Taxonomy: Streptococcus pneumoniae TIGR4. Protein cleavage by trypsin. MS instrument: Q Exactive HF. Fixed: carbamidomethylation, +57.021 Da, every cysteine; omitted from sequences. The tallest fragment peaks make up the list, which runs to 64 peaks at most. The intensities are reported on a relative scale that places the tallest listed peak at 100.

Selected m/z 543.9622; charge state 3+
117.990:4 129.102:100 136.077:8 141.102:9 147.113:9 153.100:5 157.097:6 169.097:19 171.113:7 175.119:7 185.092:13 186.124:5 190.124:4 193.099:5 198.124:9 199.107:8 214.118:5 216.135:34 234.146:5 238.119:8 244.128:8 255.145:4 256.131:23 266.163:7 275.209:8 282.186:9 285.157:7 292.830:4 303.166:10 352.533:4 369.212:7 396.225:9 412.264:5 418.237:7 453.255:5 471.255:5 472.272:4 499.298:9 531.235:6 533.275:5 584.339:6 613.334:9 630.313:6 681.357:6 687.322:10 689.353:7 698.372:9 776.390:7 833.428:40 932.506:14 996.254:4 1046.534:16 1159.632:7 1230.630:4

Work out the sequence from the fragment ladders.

The 3+ precursor at m/z 543.9622 corresponds to a neutral mass of 1628.865 Da.

y ladder, read from the C-terminal end, beginning with water plus a proton (19.018):
y1 147.113: +128.095 = K
y2 275.209: +128.096 = K
y3 412.264: +137.055 = H
y4 499.298: +87.034 = S
y5 613.334: +114.036 = N
y6 776.390: +163.056 = Y
y7 833.428: +57.038 = G
y8 932.506: +99.078 = V
y9 1046.534: +114.028 = N
y10 1159.632: +113.098 = L/I
Subtracting the last y ion from MH+: 470.24 = a gap, left open

b fragments, read from the N-terminus, starting with one proton (1.007):
b2 216.135: +215.128 = a gap, perhaps K + S
b3 303.166: +87.031 = S
b5 471.255: +168.089 = a gap, perhaps A + P
b6 584.339: +113.084 = L/I
b7 698.372: +114.033 = N

These singly charged ions give only part of the sequence: (215.128 Da)S(168.089 Da)LNVGYNSHKK. Mass does not tell L from I, so L stands for either.

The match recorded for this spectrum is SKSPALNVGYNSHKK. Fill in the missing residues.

215.128 = SK (calculated 215.127)
168.089 = PA (calculated 168.090)
The whole peptide comes to 1628.863 Da, against 1628.865 measured.

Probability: 0.99
Explained peaks: [(129.10, "y1-H2O"), (833.43, "y7"), (216.14, "b2"), (256.13, "internal SPA"), (169.10, "internal PA"), (1046.53, "y9"), (932.51, "y8"), (185.09, "internal SP"), (303.17, "b3"), (396.23, "internal PALN"), (198.12, "b2-H2O"), (499.30, "y4"), (613.33, "y5"), (141.10, "internal PA-CO"), (147.11, "y1"), (698.37, "b7"), (199.11, "b2-NH3"), (136.08, "immonium Y"), (275.21, "y2"), (238.12, "internal SPA-H2O"), (266.16, "internal HK"), (1159.63, "y10"), (776.39, "y6"), (285.16, "b3-H2O"), (369.21, "internal SPAL"), (681.36, "b7-NH3"), (157.10, "internal VG"), (584.34, "b6"), (186.12, "internal NV-CO"), (471.26, "b5"), (412.26, "y3"), (214.12, "internal NV")]